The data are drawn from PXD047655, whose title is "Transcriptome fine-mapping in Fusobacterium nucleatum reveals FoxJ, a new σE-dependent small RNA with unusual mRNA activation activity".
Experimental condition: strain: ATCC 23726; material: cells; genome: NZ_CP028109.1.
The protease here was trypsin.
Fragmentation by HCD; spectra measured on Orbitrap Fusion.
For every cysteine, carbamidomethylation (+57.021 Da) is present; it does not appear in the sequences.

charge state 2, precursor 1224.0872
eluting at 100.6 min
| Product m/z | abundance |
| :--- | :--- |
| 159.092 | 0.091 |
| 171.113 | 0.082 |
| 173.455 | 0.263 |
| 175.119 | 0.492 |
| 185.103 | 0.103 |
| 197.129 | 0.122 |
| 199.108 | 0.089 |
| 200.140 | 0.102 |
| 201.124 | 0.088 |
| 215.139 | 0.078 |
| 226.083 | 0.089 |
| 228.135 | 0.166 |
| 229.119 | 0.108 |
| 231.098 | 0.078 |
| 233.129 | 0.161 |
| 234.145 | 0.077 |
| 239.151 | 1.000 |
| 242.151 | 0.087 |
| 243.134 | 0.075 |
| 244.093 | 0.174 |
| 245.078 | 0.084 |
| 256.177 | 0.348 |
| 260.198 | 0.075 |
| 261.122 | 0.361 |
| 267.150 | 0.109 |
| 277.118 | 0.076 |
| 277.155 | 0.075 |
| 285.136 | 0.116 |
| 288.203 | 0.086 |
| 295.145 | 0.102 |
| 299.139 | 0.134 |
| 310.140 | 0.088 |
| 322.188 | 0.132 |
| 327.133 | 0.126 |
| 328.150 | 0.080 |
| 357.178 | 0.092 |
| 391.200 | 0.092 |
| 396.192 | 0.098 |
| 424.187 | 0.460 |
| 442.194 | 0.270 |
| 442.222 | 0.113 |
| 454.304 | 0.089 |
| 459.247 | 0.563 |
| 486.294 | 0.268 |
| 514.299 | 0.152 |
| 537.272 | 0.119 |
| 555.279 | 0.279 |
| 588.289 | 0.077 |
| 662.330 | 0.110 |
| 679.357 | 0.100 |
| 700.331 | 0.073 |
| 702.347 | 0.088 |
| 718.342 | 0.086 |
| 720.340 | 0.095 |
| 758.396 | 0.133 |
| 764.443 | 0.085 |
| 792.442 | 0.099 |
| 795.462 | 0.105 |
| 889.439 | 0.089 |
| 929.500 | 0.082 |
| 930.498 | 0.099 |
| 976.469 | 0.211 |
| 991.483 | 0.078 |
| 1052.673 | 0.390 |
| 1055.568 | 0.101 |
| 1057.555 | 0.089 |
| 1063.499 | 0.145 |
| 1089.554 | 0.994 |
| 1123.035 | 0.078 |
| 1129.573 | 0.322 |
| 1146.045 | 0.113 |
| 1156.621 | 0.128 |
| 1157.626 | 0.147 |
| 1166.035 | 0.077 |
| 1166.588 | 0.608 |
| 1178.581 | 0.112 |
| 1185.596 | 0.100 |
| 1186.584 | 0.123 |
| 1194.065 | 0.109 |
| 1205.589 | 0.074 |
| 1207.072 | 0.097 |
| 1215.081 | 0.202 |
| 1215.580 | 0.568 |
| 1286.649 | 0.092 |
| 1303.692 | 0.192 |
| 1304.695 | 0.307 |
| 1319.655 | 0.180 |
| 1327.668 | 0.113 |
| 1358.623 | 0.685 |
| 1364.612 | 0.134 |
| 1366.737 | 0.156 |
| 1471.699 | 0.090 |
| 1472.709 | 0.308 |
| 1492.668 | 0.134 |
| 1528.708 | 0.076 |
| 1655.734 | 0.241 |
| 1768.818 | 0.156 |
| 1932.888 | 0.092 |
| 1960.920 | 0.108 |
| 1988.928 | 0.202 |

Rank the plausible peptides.
VRPYYIYQCDLSMGLEHFR
Posterior probability: 99%

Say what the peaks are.
b2-NH3 = 239.151, y9 = 1089.554, b10 = 1358.623, prec-NH3++ = 1215.580, y3 = 459.247, y1 = 175.119, b2 = 256.177, y13 = 1655.734, y8 = 976.469, b16 = 1988.928, prec-H2O++ = 1215.081, y14 = 1768.818, b17++ = 1063.499, internal-YY-CO = 299.139, y11 = 1364.612, y12 = 1492.668, y6 = 758.396, y2 = 322.188, internal-YY = 327.133, internal-PYYI = 537.272, internal-HF = 285.136, y3-NH3 = 442.222, b5-NH3 = 662.330, internal-DL = 229.119, b5 = 679.357, b6 = 792.442, b11 = 1471.699, y7 = 889.439, internal-LS = 201.124, a6 = 764.443, internal-GL = 171.113, internal-LE-CO = 215.139, y4 = 588.289, y18-NH3++ = 1166.035, internal-YI = 277.155, internal-LE = 243.134
Likely interfering peptide: KLGIDVTSDQVFPTENLYYNQ, 2+, precursor 1222.60. Ions: y2 = 261.122, y3 = 424.187, y5 = 700.331, b9 = 929.500, b10 = 1057.555, b11 = 1156.621, b12 = 1303.692